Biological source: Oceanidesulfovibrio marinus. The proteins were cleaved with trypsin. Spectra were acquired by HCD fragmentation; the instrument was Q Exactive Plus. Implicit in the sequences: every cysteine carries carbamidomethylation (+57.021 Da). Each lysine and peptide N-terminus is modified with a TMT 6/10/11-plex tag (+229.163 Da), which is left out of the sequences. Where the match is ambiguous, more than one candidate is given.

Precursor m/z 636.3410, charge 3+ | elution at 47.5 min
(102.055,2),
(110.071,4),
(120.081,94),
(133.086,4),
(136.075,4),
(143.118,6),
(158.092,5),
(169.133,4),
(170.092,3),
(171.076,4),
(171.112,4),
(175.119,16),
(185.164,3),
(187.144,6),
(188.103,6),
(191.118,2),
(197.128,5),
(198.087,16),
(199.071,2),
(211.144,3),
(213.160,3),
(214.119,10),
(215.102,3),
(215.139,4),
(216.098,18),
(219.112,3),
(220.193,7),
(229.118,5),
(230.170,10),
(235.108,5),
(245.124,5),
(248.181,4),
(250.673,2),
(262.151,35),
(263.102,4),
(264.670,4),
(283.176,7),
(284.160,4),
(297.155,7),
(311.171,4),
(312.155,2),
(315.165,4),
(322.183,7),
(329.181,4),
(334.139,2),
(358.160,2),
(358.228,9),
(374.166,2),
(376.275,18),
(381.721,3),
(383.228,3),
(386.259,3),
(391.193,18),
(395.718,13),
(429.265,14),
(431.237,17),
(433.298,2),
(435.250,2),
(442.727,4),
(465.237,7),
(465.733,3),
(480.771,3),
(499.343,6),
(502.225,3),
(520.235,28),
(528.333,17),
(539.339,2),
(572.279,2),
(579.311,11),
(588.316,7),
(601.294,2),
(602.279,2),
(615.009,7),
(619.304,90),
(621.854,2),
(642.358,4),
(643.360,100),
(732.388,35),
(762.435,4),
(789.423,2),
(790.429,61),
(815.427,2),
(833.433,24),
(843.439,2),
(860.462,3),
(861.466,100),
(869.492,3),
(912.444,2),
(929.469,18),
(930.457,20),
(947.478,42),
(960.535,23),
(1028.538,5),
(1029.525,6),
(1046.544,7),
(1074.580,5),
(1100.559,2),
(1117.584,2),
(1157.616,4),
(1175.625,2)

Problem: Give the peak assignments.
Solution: [(175.119, "y1"), (262.151, "y2"), (391.193, "y3"), (520.235, "y4"), (619.304, "y5"), (732.388, "y6"), (833.433, "y7"), (947.478, "y8"), (1046.544, "y9"), (1117.584, "y10"), (358.228, "b1"), (429.265, "b2"), (528.333, "b3"), (643.360, "b4"), (790.429, "b5"), (861.466, "b6"), (960.535, "b7"), (1074.580, "b8"), (1175.625, "b9"), (158.092, "y1-NH3"), (245.124, "y2-NH3"), (374.166, "y3-NH3"), (502.225, "y4-H2O"), (601.294, "y5-H2O"), (602.279, "y5-NH3"), (815.427, "y7-H2O"), (929.469, "y8-H2O"), (930.457, "y8-NH3"), (465.237, "y8-H2O(2+)"), (465.733, "y8-NH3(2+)"), (1028.538, "y9-H2O"), (1029.525, "y9-NH3"), (1100.559, "y10-NH3"), (1157.616, "b9-H2O"), (762.435, "a5"), (143.118, "internal AV-CO"), (171.112, "internal AV"), (185.164, "internal IV-CO"), (187.144, "internal TI-CO"), (188.103, "internal NT-CO"), (191.118, "internal FA-CO"), (197.128, "internal TI-H2O"), (198.087, "internal NT-H2O"), (213.160, "internal IV"), (214.119, "internal VN"), (215.102, "internal VD"), (215.139, "internal TI"), (216.098, "internal NT"), (219.112, "internal FA"), (229.118, "internal VE"), (235.108, "internal DF-CO"), (263.102, "internal DF"), (297.155, "internal VNT-H2O"), (311.171, "internal NTI-H2O"), (315.165, "internal VNT"), (329.181, "internal NTI"), (334.139, "internal DFA"), (358.160, "internal VEE"), (102.055, "Imm-E"), (120.081, "Imm-F"), (230.170, "whole tag")]

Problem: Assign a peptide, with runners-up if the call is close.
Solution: QAVDFAVNTIVEESR
Match probability: 0.99

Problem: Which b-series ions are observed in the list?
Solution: b1, b2, b3, b4, b5, b6, b7, b8 and b9.

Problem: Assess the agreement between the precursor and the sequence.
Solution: From the calculated m/z, 636.3406, an error of +0.7 ppm follows.

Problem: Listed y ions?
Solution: y1, y2, y3, y4, y5, y6, y7, y8, y9 and y10.